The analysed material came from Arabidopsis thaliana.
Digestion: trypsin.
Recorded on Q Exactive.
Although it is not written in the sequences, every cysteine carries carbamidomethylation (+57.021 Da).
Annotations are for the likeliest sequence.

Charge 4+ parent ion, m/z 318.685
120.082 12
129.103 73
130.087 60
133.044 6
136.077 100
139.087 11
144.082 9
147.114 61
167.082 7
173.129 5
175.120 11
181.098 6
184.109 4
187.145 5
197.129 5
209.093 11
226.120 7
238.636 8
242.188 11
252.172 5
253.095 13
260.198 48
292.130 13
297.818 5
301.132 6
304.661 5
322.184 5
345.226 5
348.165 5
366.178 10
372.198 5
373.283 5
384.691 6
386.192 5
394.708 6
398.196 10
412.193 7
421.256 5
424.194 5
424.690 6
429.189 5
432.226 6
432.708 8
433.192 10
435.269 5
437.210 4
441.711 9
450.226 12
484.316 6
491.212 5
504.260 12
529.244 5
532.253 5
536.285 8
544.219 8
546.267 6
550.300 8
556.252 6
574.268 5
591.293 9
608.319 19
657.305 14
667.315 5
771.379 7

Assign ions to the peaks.
129.103: y1-H2O, 130.087: y1-NH3, 136.077: imm. Y, 147.114: y1, 187.145: y3^2+, 226.120: b2-NH3, 242.188: y2-H2O, 253.095: int DH, 260.198: y2, 292.130: int YQ, 301.132: int HY, 304.661: b5^2+, 366.178: int LDH, 373.283: y3, 386.192: b6^2+, 429.189: int HYQ, 441.711: b7-NH3^2+, 450.226: b7^2+, 484.316: y4-NH3, 529.244: int LDHY, 544.219: int DHYQ, 591.293: b5-NH3, 608.319: b5, 771.379: b6

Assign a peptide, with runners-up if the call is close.
NKLDHYQILK
Assignment confidence: confident, 99%
Alternatives: none

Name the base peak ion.
The m/z 136.077 peak is imm. Y, meaning the immonium ion of tyrosine.

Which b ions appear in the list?
b5, b6 and b7.

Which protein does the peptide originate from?
Large ribosomal subunit protein uL23z (RPL23AA, Q8LD46), residues 67 to 76; it is shared, with other genes numbering 3.

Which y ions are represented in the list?
y1, y2 and y3.